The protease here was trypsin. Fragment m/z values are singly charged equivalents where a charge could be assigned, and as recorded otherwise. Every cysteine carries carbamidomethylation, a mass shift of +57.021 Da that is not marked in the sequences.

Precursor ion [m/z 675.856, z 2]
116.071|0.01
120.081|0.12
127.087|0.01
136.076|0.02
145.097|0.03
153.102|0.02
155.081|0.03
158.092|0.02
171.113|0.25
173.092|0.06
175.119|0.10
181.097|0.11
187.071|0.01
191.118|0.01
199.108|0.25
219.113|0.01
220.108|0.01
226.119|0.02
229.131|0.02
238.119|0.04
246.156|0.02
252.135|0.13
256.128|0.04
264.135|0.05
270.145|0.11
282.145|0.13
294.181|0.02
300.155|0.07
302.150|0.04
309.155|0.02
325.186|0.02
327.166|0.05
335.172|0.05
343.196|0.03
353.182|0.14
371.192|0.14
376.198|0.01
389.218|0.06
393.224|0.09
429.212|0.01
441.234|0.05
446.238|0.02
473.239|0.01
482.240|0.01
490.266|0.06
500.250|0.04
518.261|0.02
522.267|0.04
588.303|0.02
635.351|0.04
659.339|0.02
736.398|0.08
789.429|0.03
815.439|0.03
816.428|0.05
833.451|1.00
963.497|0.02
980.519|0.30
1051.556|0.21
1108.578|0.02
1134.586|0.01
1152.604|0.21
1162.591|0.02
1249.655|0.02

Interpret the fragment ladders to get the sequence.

A neutral mass of 1349.697 Da follows from the precursor at m/z 675.856 with charge 2+.

From the C-terminus, the y series, with water plus one proton (19.018) as its origin:
y1 175.119: +156.101 = R
y2 246.156: +71.037 = A
y3 393.224: +147.068 = F
y4 522.267: +129.043 = E
y5 635.351: +113.084 = L/I
y6 736.398: +101.047 = T
y7 833.451: +97.053 = P
y8 980.519: +147.068 = F
y9 1051.556: +71.037 = A
y10 1152.604: +101.048 = T
y11 1249.655: +97.051 = P
MH+ minus the last y ion: 101.05 = T

In the b series, reading runs from the N-terminus and begins at a proton (1.007):
b2 199.108: +198.101 = tentatively P + T, order unknown
b3 300.155: +101.047 = T
b4 371.192: +71.037 = A
b5 518.261: +147.069 = F

The matched sequence, TPTAFPTLEFAR, has a theoretical mass of 1349.698 Da. The masses do not tell L from I, so that choice is not read from the ladders.

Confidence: 0.99
Labelled peaks: [(120.081, "F immonium"), (145.097, "internal-TA-28"), (155.081, "internal-TA-18"), (158.092, "y1-17"), (171.113, "a2"), (173.092, "internal-TA"), (175.119, "y1"), (181.097, "b2-18"), (191.118, "internal-AF-28"), (199.108, "b2"), (219.113, "internal-AF"), (229.131, "y2-17"), (246.156, "y2"), (252.135, "internal-PTA-18"), (270.145, "internal-PTA"), (282.145, "b3-18"), (300.155, "b3"), (343.196, "a4"), (353.182, "b4-18"), (371.192, "b4"), (376.198, "y3-17"), (393.224, "y3"), (441.234, "internal-PTLE"), (490.266, "a5"), (500.250, "b5-18"), (518.261, "b5"), (522.267, "y4"), (588.303, "internal-PTLEF"), (635.351, "y5"), (659.339, "internal-PTLEFA"), (736.398, "y6"), (815.439, "y7-18"), (816.428, "y7-17"), (833.451, "y7"), (963.497, "y8-17"), (980.519, "y8"), (1051.556, "y9"), (1134.586, "y10-18"), (1152.604, "y10"), (1249.655, "y11")]